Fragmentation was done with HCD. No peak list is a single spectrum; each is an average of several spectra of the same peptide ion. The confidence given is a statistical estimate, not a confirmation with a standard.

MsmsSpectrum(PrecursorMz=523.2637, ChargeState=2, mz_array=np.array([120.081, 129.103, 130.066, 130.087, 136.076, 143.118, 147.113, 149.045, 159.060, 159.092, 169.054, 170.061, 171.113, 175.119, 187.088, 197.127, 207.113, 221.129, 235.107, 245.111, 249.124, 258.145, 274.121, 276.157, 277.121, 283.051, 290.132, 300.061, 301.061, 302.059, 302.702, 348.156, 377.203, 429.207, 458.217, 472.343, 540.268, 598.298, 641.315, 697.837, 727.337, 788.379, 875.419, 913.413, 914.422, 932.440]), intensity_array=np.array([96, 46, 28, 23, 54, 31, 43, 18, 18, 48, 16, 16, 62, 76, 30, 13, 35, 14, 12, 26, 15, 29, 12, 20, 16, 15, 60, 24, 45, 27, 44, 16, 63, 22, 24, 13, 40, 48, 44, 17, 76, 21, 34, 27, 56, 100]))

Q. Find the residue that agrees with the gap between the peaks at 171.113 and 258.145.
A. A residue mass of 87.032, that of serine (S), matches the observed gap of 87.032.

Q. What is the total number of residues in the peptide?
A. 9 residues long.

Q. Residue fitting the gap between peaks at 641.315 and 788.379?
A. The observed gap, 147.064, agrees with the residue mass of phenylalanine (F), 147.068.

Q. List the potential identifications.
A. IGSFTYTEK - 99%

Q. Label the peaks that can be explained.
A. 932.440 y8 | 120.081 immonium F | 377.203 y3 | 171.113 b2 | 914.422 y8-H2O | 136.076 immonium Y | 129.103 y1-H2O | 641.315 y5 | 147.113 y1 | 540.268 y4 | 207.113 int(SF-CO) | 875.419 y7 | 143.118 a2 | 258.145 b3 | 130.087 y1-NH3 | 429.207 y7-H2O++ | 788.379 y6 | 276.157 y2 | 249.124 int(FT) | 221.129 int(FT-CO) | 235.107 int(SF)

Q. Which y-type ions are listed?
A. y1, y2, y3, y4, y5, y6, y7 and y8.

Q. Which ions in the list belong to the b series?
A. b2 and b3.

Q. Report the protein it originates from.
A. Outer membrane protein X (ompX, P0A917), residues 63 to 71.

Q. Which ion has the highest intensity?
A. m/z 932.440 is due to y8, that is, the last 8 residues (GSFTYTEK), charge 1+.